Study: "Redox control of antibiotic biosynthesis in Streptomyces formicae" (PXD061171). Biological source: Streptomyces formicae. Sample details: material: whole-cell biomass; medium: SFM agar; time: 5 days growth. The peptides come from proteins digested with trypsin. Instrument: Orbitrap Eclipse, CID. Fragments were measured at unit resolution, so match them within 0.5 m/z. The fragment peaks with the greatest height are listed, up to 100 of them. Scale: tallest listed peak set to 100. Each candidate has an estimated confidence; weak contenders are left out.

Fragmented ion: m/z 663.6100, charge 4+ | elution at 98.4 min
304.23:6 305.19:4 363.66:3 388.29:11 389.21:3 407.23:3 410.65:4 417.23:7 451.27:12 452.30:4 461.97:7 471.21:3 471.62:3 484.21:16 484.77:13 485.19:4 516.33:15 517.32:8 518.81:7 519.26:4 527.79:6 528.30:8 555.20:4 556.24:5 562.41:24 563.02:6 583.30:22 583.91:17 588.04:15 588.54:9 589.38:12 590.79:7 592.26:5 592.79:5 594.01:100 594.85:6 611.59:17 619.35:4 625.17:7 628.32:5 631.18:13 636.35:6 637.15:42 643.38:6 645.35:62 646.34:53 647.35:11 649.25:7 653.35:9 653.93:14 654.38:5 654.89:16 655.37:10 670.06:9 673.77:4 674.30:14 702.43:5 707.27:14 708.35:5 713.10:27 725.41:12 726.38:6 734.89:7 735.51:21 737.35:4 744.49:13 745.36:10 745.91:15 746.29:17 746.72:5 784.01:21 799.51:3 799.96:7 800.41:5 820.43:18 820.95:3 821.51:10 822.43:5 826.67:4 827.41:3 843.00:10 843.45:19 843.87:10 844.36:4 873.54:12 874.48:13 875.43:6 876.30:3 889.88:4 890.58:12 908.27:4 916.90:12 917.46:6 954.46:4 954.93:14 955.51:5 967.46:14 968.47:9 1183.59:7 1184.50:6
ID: [TMTpro]-WTDLFSEYK[TMTpro]EVEVLER (0.99)
PTMs: a TMTpro tag on the N-terminus and a TMTpro tag on K9
Elemental formula: C110[13C]14H189N23[15N]4O36
Calculated monoisotopic mass: 2650.4140 Da
Error: -1.2 ppm
Explained intensity: 24%
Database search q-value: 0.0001
From protein: PKS cyclase/dehydratase (KY5_6666c, A0A291QJP1)
Organism: Streptomyces formicae
Order not shown by the fragments: W1-D3, E15-R16
Fragment assignments:
y_2	304.23
y_3	417.23
y_4	516.33
y_5	645.35
y_6	744.49
y_7	873.54
y_8^2+	653.35
y_9^2+	734.89
y_10^2+	799.51
y_11^2+	843.45
y_12^3+	611.59
b_3	707.27
b_4	820.43
b_5	967.46
b_7	1183.59
b_8^2+	674.30
b_10^2+	954.46
y_5-17	628.32
b_3 M+1	708.35
b_5 M+1	968.47
b_7 M+1	1184.50